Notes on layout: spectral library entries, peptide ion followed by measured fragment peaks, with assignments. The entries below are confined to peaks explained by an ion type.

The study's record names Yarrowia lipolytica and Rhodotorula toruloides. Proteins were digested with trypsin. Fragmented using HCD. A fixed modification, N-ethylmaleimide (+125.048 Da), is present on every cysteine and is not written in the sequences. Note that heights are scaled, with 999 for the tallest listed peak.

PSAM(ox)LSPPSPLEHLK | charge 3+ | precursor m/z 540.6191
110.070 219 "immonium H"
147.111 186 "y1"
368.720 398 "y6^2"
403.164 341 "b4"
509.289 999 "y9^2"
516.245 248 "b5"
526.299 143 "y4"
534.614 150 "p-18^3"
585.269 591 "b6-18"
603.279 649 "b6"
736.432 936 "y6"
823.458 361 "y7"
920.517 784 "y8"
1017.569 461 "y9"
Est. probability: 0.99

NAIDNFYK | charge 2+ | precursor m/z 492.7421
129.101 30 "y1-18"
130.085 39 "y1-17"
136.075 25 "immonium Y"
147.112 97 "y1"
158.091 579 "a2"
169.060 21 "b2-17"
186.086 307 "b2"
230.076 36 "internal-DN"
282.144 33 "b3-17"
299.170 129 "b3"
310.175 131 "y2"
343.160 33 "internal-IDN"
377.144 68 "internal-DNF"
400.202 35 "y6^2"
457.244 63 "y3"
483.737 43 "p-18^2"
490.229 37 "internal-IDNF"
540.207 26 "internal-DNFY"
571.285 166 "y4"
668.303 21 "y5-18"
669.286 28 "y5-17"
686.313 816 "y5"
799.396 999 "y6"
870.433 162 "y7"
Est. probability: 0.99

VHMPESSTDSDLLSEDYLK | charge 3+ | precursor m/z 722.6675
147.112 95 "y1"
237.133 133 "b2"
260.195 70 "y2"
332.109 73 "internal-SED"
368.175 188 "b3"
423.259 78 "y3"
538.287 119 "y4"
584.733 70 "b11-18^2"
593.738 134 "b11^2"
594.265 120 "b5"
650.281 67 "b12^2"
667.331 193 "y5"
681.306 88 "b6"
750.330 62 "b14^2"
754.363 999 "y6"
768.336 84 "b7"
867.446 733 "y7"
980.531 187 "y8"
984.412 115 "b9"
1095.560 116 "y9"
1182.589 108 "y10"
1186.470 645 "b11"
1297.624 72 "y11"
1299.555 296 "b12"
Est. probability: 0.99

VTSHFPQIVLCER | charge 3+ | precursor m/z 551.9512
110.071 96 "immonium H"
120.080 128 "immonium F"
175.118 218 "y1"
185.163 142 "internal-IV-28"
201.122 102 "b2"
213.159 78 "internal-IV"
399.200 200 "b7^2"
455.743 96 "b8^2"
532.218 388 "y3"
572.283 244 "b5"
645.302 999 "y4"
727.369 92 "y11^2"
744.369 816 "y5"
769.389 94 "y12-17^2"
777.888 155 "y12^2"
797.393 607 "b7"
857.451 309 "y6"
910.473 290 "b8"
1082.568 176 "y8"
Est. probability: 0.99